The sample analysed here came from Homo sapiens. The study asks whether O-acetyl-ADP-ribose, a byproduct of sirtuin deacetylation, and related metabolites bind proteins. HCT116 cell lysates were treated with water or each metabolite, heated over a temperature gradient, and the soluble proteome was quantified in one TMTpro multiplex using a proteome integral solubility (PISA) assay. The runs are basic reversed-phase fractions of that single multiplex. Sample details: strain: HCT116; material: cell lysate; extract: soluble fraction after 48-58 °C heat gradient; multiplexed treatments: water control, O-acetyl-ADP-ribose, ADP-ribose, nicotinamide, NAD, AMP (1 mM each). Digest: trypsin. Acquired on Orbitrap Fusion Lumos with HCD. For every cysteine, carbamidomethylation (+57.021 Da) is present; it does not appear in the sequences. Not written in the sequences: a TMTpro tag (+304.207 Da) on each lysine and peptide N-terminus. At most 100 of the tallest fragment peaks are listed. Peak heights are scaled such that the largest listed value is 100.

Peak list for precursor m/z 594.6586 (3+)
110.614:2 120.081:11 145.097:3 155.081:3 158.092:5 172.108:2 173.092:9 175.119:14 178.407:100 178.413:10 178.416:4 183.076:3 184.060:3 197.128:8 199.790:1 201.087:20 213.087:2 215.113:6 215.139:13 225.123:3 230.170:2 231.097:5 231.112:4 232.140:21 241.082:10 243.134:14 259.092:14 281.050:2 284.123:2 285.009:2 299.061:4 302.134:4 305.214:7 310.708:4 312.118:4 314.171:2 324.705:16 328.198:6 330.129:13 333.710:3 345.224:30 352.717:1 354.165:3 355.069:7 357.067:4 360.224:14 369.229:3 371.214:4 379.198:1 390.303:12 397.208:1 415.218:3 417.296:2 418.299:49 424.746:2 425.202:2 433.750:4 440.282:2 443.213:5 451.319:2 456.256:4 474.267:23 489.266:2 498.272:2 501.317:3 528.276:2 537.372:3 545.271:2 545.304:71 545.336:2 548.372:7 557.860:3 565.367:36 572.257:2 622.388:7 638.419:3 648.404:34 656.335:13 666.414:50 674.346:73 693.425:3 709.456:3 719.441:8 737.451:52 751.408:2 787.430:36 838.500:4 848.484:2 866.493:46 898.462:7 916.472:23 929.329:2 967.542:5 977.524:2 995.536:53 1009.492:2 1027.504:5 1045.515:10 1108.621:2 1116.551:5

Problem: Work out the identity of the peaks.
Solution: y1 at 175.119, y2 at 232.140, y3 at 345.224, y4 at 474.267, y5 at 545.304, y6 at 674.346, y7 at 787.430, y8 at 916.472, y9 at 1045.515, y10 at 1116.551, b1 at 418.299, b2 at 565.367, b3 at 666.414, b4 at 737.451, b5 at 866.493, b6 at 995.536, b7 at 1108.621, y1-NH3 at 158.092, y2-NH3 at 215.113, y3-NH3 at 328.198, y4-H2O at 456.256, y5-NH3 at 528.276, y6-H2O at 656.335, y8-H2O at 898.462, y9-H2O at 1027.504, b3-H2O at 648.404, b4-H2O at 719.441, b5-H2O at 848.484, b6-H2O at 977.524, a1 at 390.303, a2 at 537.372, a3 at 638.419, a4 at 709.456, a5 at 838.500, a6 at 967.542, internal-TA-CO at 145.097, internal-TA-H2O at 155.081, internal-TA at 173.092, internal-AE-H2O at 183.076, internal-AE at 201.087, internal-EL-CO at 215.139, internal-EL-H2O at 225.123, internal-EE-CO at 231.097, internal-EE-H2O at 241.082, internal-EL at 243.134, internal-EE at 259.092, internal-TAE-H2O at 284.123, internal-TAE at 302.134, internal-AEE-H2O at 312.118, internal-LEA at 314.171, internal-AEE at 330.129, internal-AEEL at 443.213, immonium F at 120.081, whole tag at 305.214

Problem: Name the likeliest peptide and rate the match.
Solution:
* IFTAEELEAEIGR	secure

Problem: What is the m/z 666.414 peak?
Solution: m/z 666.414: b3, the first 3 residues (IFT), charge 1+.

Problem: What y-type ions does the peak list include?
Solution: y1, y2, y3, y4, y5, y6, y7, y8, y9 and y10.

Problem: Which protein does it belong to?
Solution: Heat shock 70 kDa protein 13 (HSPA13, P48723), residues 106 to 118.